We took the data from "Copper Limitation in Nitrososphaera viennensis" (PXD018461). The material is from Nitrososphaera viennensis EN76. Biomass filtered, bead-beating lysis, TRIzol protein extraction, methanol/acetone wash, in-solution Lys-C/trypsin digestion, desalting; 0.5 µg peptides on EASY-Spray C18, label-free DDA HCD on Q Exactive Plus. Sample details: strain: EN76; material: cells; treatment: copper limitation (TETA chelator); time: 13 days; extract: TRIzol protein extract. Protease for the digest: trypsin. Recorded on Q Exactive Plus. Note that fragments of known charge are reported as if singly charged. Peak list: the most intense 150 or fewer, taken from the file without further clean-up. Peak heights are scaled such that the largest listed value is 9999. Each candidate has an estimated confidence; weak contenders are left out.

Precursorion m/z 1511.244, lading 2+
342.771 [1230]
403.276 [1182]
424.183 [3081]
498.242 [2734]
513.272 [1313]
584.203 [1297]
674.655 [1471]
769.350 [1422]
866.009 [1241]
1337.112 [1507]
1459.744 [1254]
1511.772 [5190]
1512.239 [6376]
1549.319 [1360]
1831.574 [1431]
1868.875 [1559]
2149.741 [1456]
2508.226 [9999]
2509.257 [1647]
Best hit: DLGNLPPNDC(cam)PPAHLASVALSLAAEYGMK (0.60)
Observed mass: 3020.473 Da
Identified fragments: 498.242 y4, 769.350 y7 +AAE, 513.272 b5, 1868.875 b18, 424.183 PPND internal